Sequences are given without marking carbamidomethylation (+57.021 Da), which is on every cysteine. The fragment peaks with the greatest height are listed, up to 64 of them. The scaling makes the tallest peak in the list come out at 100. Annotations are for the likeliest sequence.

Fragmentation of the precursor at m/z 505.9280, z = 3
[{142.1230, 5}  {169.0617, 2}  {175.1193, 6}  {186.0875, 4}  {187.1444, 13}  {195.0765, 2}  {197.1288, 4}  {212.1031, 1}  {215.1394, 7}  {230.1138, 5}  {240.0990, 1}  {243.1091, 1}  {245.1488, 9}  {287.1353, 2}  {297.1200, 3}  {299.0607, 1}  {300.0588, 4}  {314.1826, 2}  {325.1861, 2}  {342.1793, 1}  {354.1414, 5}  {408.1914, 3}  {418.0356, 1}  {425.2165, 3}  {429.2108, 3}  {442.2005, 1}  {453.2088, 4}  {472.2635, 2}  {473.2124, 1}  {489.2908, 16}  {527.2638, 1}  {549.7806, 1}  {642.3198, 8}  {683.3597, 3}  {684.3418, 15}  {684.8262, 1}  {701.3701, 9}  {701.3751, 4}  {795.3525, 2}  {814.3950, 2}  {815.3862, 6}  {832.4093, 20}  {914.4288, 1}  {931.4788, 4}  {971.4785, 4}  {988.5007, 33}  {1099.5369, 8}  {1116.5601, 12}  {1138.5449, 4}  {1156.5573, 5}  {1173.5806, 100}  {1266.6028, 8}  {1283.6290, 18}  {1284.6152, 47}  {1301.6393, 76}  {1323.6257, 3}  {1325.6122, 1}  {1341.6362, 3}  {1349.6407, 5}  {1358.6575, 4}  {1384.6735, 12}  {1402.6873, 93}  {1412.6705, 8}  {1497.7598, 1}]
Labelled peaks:
y1	175.1193
y4	489.2908
y4++	245.1488
y6	701.3701
y7	832.4093
y8	931.4788
y9	988.5007
y10	1116.5601
y11	1173.5806
y12	1301.6393
y13	1402.6873
b2	215.1394
y4-NH3	472.2635
y6-H2O	683.3597
y6-NH3	684.3418
y6-H2O++	342.1793
y7-H2O	814.3950
y7-NH3	815.3862
y7-NH3++	408.1914
y9-NH3	971.4785
y10-NH3	1099.5369
y10-H2O++	549.7806
y11-NH3	1156.5573
y12-H2O	1283.6290
y12-NH3	1284.6152
y12-H2O++	642.3198
y13-H2O	1384.6735
b2-H2O	197.1288
b3-H2O	325.1861
a2	187.1444
internal QG	186.0875
internal TQ-H2O	212.1031
internal TQ	230.1138
internal GQG	243.1091
internal TQG	287.1353
Match: ITQGQGVMPDGTRR
Confidence: almost certain, 99%
Modified residues: none
Chemical formula: C61H106N22O21S
Monoisotopic mass: 1514.7624 Da
Intensity explained: 87%
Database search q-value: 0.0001
Protein: S-(hydroxymethyl)glutathione dehydrogenase (LOC113497863, A0A7E5VYK9)
Species: Trichoplusia ni
Observed mass: 1514.762 Da
Residues the ladder does not order: P9-D10, G11-R13

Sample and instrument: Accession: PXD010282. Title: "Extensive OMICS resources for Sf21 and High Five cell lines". The study's record names Spodoptera frugiperda and Trichoplusia ni. Sample conditions: strain: High Five; material: cells; extract: tryptic peptides, high pH reversed-phase prefractionated; method: MaxQuant Andromeda peak list, HCD FTMS. The proteins had been digested by trypsin. Fragment m/z values are singly charged equivalents where a charge could be assigned, and as recorded otherwise.